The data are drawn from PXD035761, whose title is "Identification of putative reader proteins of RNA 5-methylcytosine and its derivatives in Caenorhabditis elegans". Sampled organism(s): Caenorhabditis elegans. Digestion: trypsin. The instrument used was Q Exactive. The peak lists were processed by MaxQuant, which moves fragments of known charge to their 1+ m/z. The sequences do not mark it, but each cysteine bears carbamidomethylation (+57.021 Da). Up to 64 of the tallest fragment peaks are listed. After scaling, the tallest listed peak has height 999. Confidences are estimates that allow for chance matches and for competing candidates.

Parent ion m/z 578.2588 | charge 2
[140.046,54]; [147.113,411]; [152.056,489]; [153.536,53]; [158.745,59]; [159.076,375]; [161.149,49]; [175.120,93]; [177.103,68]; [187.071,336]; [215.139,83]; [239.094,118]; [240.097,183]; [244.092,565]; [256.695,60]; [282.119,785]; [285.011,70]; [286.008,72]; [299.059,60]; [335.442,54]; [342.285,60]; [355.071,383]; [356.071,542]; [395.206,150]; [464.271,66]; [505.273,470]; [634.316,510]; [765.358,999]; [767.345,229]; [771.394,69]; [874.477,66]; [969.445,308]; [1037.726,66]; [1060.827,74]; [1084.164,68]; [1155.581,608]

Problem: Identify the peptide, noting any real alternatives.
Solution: DAGFMESAATR - 99%

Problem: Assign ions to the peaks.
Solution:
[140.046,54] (unknown); [147.113,411] (unknown); [152.056,489] (unknown); [153.536,53] (unknown); [158.745,59] (unknown); [159.076,375] (a(2)); [161.149,49] (unknown); [175.120,93] (y(1)); [177.103,68] (unknown); [187.071,336] (b(2)); [215.139,83] (unknown); [239.094,118] (unknown); [240.097,183] (unknown); [244.092,565] (b(3)); [256.695,60] (unknown); [282.119,785] (unknown); [285.011,70] (unknown); [286.008,72] (unknown); [299.059,60] (unknown); [335.442,54] (unknown); [342.285,60] (unknown); [355.071,383] (unknown); [356.071,542] (unknown); [395.206,150] (unknown); [464.271,66] (unknown); [505.273,470] (y(5)); [634.316,510] (y(6)); [765.358,999] (y(7)); [767.345,229] (unknown); [771.394,69] (unknown); [874.477,66] (unknown); [969.445,308] (y(9)); [1037.726,66] (unknown); [1060.827,74] (unknown); [1084.164,68] (unknown); [1155.581,608] (unknown)

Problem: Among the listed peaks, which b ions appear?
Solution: b2 and b3.